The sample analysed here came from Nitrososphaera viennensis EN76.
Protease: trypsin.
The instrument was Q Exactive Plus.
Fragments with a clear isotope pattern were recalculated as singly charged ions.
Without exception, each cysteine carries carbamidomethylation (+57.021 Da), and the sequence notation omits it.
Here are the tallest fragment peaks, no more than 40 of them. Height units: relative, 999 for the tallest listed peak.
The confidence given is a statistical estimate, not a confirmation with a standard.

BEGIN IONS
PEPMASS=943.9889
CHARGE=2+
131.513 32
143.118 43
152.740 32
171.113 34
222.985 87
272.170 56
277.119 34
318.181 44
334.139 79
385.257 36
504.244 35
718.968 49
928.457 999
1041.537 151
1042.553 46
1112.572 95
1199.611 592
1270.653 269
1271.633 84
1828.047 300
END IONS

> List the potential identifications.
GIFEGLASAIPAEMDLPR (prob. 99%)

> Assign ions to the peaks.
* 928.457 = y(8)
* 1199.611 = y(11)
* 1270.653 = y(12)
* 1041.537 = y(9)
* 1112.572 = y(10)
* 334.139 = internal FEG
* 272.170 = y(2)
* 318.181 = b(3)
* 143.118 = a(2)
* 385.257 = y(3)
* 504.244 = b(5)
* 171.113 = b(2)
* 277.119 = internal FE

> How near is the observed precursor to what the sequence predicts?
Calculation gives m/z 943.9877, hence an error of +1.3 ppm.

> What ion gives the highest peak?
Identity of m/z 928.457: y(8) - the last 8 residues (PAEMDLPR), charge 1+.

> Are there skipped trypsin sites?
No site was missed.

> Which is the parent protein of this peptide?
DUF4443 domain-containing protein (NVIE_011360, A0A060HQB6), residues 108 to 125.